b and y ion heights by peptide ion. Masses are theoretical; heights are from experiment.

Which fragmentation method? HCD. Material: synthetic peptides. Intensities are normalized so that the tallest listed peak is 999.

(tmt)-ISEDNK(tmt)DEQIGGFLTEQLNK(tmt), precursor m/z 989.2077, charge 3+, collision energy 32
{343.254, 330} (b1+);
{366.234, 10} (y4++);
{376.276, 330} (y1+);
{430.286, 70} (b2+);
{490.319, 549} (y2+);
{559.329, 160} (b3+);
{573.332, 110} (b6++);
{603.403, 350} (y3+);
{630.845, 999} (b7++);
{668.377, 20} (y10++);
{674.356, 549} (b4+);
{695.367, 460} (b8++);
{724.919, 20} (y11++);
{731.461, 370} (y4+);
{759.396, 889} (b9++);
{788.399, 30} (b5+);
{815.938, 719} (b10++);
{844.449, 310} (b11++);
{860.504, 290} (y5+);
{872.960, 330} (b12++);
{946.494, 529} (b13++);
{961.552, 500} (y6+);
{1003.036, 450} (b14++);
{1053.560, 130} (b15++);
{1074.636, 190} (y7+);
{1089.612, 40} (y15++);
{1118.081, 160} (b16++);
{1146.634, 270} (y16++);
{1182.110, 210} (b17++);
{1204.147, 50} (y17++);
{1221.704, 70} (y8+);
{1238.652, 60} (b18++);
{1260.684, 60} (b7+);
{1278.725, 90} (y9+);
{1295.674, 50} (b19++);
{1312.184, 150} (y19++);
{1335.747, 270} (y10+);
{1389.726, 20} (b8+);
{1448.831, 60} (y11+);
{1517.785, 20} (b9+);
{1576.890, 20} (y12+);
{1705.932, 40} (y13+)

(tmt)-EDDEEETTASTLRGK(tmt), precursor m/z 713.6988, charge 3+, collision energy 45
{351.745, 40} (y4++);
{359.213, 400} (b1+);
{376.276, 420} (y1+);
{433.297, 839} (y2+);
{445.785, 30} (y6++);
{474.240, 500} (b2+);
{481.303, 30} (y7++);
{531.827, 60} (y8++);
{582.351, 120} (y9++);
{589.267, 999} (b3+);
{646.872, 80} (y10++);
{702.482, 30} (y4+);
{711.393, 60} (y11++);
{718.309, 779} (b4+);
{775.915, 80} (y12++);
{833.428, 50} (y13++);
{847.352, 869} (b5+);
{890.562, 120} (y6+);
{976.394, 509} (b6+);
{1062.647, 150} (y8+);
{1077.442, 140} (b7+);
{1178.490, 50} (b8+);
{1292.737, 80} (y10+);
{1421.780, 60} (y11+)

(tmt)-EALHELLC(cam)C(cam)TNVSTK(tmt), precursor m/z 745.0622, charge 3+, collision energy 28
{340.700, 160} (b4++);
{376.276, 490} (y1+);
{405.221, 649} (b5++);
{461.763, 729} (b6++);
{477.323, 210} (y2+);
{518.305, 460} (b7++);
{543.334, 70} (b3+);
{564.355, 999} (y3+);
{598.321, 330} (b8++);
{599.792, 70} (y8++);
{663.424, 320} (y4+);
{678.336, 250} (b9++);
{680.393, 100} (b4+);
{728.860, 110} (b10++);
{785.881, 470} (b11++);
{809.435, 100} (b5+);
{835.416, 410} (b12++);
{878.514, 160} (y6+);
{878.932, 60} (b13++);
{922.520, 110} (b6+);
{1035.604, 130} (b7+);
{1038.545, 140} (y7+);
{1198.576, 160} (y8+);
{1311.660, 60} (y9+)

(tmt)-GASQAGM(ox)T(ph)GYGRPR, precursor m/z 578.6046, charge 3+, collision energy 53
{175.119, 559} (y1+);
{243.151, 60} (y4++);
{272.172, 539} (y2+);
{287.192, 350} (b1+);
{353.193, 250} (y6++);
{358.229, 819} (b2+);
{428.273, 60} (y3+);
{445.261, 869} (b3+);
{485.294, 60} (y4+);
{573.319, 999} (b4+);
{644.357, 240} (b5+);
{701.378, 250} (b6+);
{705.379, 80} (y6+)

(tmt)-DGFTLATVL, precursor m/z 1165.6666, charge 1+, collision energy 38
{345.197, 999} (b1+);
{402.219, 130} (b2+);
{549.287, 230} (b3+);
{650.335, 420} (b4+);
{763.419, 320} (b5+);
{834.456, 270} (b6+);
{935.504, 120} (b7+);
{1034.572, 20} (b8+)

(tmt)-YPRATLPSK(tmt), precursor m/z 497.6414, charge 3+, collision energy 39
{280.684, 320} (y3++);
{323.697, 250} (b3++);
{337.226, 10} (y4++);
{359.216, 30} (b4++);
{376.276, 240} (y1+);
{393.234, 340} (b1+);
{409.740, 110} (b5++);
{463.308, 350} (y2+);
{466.282, 90} (b6++);
{490.286, 10} (b2+);
{501.319, 10} (y7++);
{514.808, 30} (b7++);
{549.845, 190} (y8++);
{558.324, 30} (b8++);
{560.361, 999} (y3+);
{646.387, 50} (b3+);
{673.445, 80} (y4+);
{774.492, 50} (y5+);
{818.472, 20} (b5+);
{845.529, 50} (y6+);
{931.556, 30} (b6+)

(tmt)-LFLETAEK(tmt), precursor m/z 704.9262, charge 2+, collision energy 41
{343.254, 999} (b1+);
{376.276, 500} (y1+);
{490.323, 829} (b2+);
{505.318, 280} (y2+);
{576.355, 260} (y3+);
{603.407, 360} (b3+);
{677.403, 350} (y4+);
{732.449, 440} (b4+);
{806.446, 210} (y5+);
{833.497, 210} (b5+);
{904.534, 100} (b6+);
{919.530, 170} (y6+);
{1033.577, 80} (b7+);
{1066.598, 180} (y7+)

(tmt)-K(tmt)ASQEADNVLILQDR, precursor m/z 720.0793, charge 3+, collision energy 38
{175.119, 509} (y1+);
{290.146, 60} (y2+);
{294.218, 90} (b1++);
{329.736, 80} (b2++);
{373.252, 150} (b3++);
{418.204, 90} (y3+);
{437.282, 220} (b4++);
{501.803, 480} (b5++);
{531.289, 230} (y4+);
{537.321, 160} (b6++);
{587.428, 60} (b1+);
{594.835, 809} (b7++);
{643.341, 120} (y11++);
{644.373, 270} (y5+);
{651.856, 999} (b8++);
{658.465, 20} (b2+);
{701.391, 490} (b9++);
{745.497, 30} (b3+);
{757.457, 380} (y6+);
{757.933, 190} (b10++);
{814.475, 30} (b11++);
{856.525, 80} (y7+);
{873.556, 30} (b4+);
{970.568, 230} (y8+);
{992.559, 50} (b14++);
{1073.635, 20} (b6+);
{1085.595, 90} (y9+);
{1156.632, 90} (y10+);
{1188.662, 30} (b7+);
{1285.675, 40} (y11+);
{1302.705, 30} (b8+);
{1413.733, 10} (y12+);
{1500.765, 10} (y13+);
{1571.802, 20} (y14+)

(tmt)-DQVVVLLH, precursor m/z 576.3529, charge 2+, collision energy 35
{156.077, 999} (y1+);
{269.161, 200} (y2+);
{345.197, 40} (b1+);
{382.245, 40} (y3+);
{473.256, 60} (b2+);
{481.313, 20} (y4+);
{572.324, 210} (b3+);
{671.393, 360} (b4+);
{770.461, 480} (b5+);
{883.545, 380} (b6+);
{996.629, 100} (b7+)

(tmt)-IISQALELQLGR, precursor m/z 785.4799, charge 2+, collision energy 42
{175.119, 430} (y1+);
{232.140, 140} (y2+);
{343.254, 999} (b1+);
{345.224, 110} (y3+);
{456.338, 350} (b2+);
{473.283, 90} (y4+);
{514.298, 20} (y9++);
{543.370, 160} (b3+);
{586.367, 400} (y5+);
{614.356, 40} (y11++);
{671.429, 310} (b4+);
{715.410, 70} (y6+);
{742.466, 529} (b5+);
{828.494, 90} (y7+);
{855.550, 190} (b6+);
{899.531, 130} (y8+);
{984.593, 310} (b7+);
{1027.589, 70} (y9+);
{1097.677, 70} (b8+);
{1114.621, 270} (y10+);
{1225.735, 20} (b9+);
{1227.706, 270} (y11+)

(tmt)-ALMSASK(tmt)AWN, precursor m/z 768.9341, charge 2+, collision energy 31
{133.061, 20} (y1+);
{301.207, 360} (b1+);
{319.140, 20} (y2+);
{414.291, 360} (b2+);
{545.332, 230} (b3+);
{574.349, 350} (b7++);
{609.868, 709} (b8++);
{632.364, 120} (b4+);
{702.907, 999} (b9++);
{703.401, 549} (b5+);
{747.435, 60} (y4+);
{790.433, 40} (b6+);
{834.467, 80} (y5+);
{905.504, 70} (y6+);
{992.536, 140} (y7+);
{1123.577, 120} (y8+);
{1236.661, 80} (y9+)

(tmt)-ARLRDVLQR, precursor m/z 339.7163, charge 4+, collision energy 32
{175.119, 404} (y1+);
{229.158, 143} (b2++);
{242.836, 119} (b4+++);
{281.178, 999} (b5+++);
{301.207, 48} (b1+);
{303.178, 666} (y2+);
{314.201, 119} (b6+++);
{351.896, 71} (b7+++);
{363.750, 71} (b4++);
{393.733, 24} (y6++);
{394.582, 119} (b8+++);
{416.262, 428} (y3+);
{421.264, 119} (b5++);
{450.275, 143} (y7++);
{470.798, 48} (b6++);
{515.330, 357} (y4+);
{527.340, 48} (b7++);
{630.357, 71} (y5+)

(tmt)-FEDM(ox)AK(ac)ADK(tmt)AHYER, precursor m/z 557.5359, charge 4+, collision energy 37
{175.119, 110} (y1+);
{302.646, 40} (y4++);
{304.162, 20} (y2+);
{344.864, 30} (y6+++);
{377.239, 80} (b1+);
{383.207, 20} (y7+++);
{406.886, 50} (y8+++);
{463.588, 60} (y9+++);
{467.225, 110} (y3+);
{487.267, 30} (y10+++);
{506.281, 140} (b2+);
{516.793, 310} (y6++);
{574.307, 280} (y7++);
{604.284, 80} (y4+);
{609.825, 999} (y8++);
{621.308, 539} (b3+);
{675.321, 50} (y5+);
{694.878, 330} (y9++);
{730.396, 210} (y10++);
{768.344, 90} (b4+);
{812.426, 10} (b10++);
{839.381, 50} (b5+)